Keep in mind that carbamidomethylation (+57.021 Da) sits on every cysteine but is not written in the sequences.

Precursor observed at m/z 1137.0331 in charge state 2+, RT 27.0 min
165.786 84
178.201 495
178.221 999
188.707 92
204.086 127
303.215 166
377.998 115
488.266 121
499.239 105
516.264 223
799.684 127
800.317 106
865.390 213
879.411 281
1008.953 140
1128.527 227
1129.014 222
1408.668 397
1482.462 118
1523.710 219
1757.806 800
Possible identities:
* KQCVPHDQCACGVLTSEKR - 90%
Modified residues: only the fixed ones; Formula: C91H153N31O31S3; Theoretical neutral mass: 2272.0511 Da; Precursor error: +0.2 ppm; Bond coverage: 5 of 18; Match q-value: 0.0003; Neutral mass: 2272.052 Da; Stretches of unproven order: K1-Q2, C3-V4, P5-H6, Q8-E17, K18-R19
Peak assignments:
mz,ion
303.215,y2 +KR
1408.668,y12
1523.710,y13 +D
1757.806,y15 +PH
879.411,y15^2
1008.953,y17^2 +CV
516.264,b4
865.390,b7 +PHD
499.239,b4-NH3
488.266,a4
1128.527,p-NH3^2

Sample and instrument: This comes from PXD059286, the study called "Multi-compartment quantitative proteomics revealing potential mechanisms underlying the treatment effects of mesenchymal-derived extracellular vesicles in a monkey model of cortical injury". The sample analysed here came from Macaca mulatta. Aged female rhesus monkeys received a cortical injury to the hand area of primary motor cortex and were given intravenous vehicle (PBS) or mesenchymal stromal cell-derived extracellular vesicles; brain tissue, CSF and plasma proteomes were profiled over time. These runs are depleted plasma collected 14 days after injury, before the second infusion, from six monkeys. Conditions of this sample: material: depleted plasma; health: cortical injury of primary motor cortex; time: 14 days after injury (before second infusion). Digestion of the proteins employed trypsin. Mass spectrometer: Orbitrap Fusion Lumos. Fragmentation method: HCD.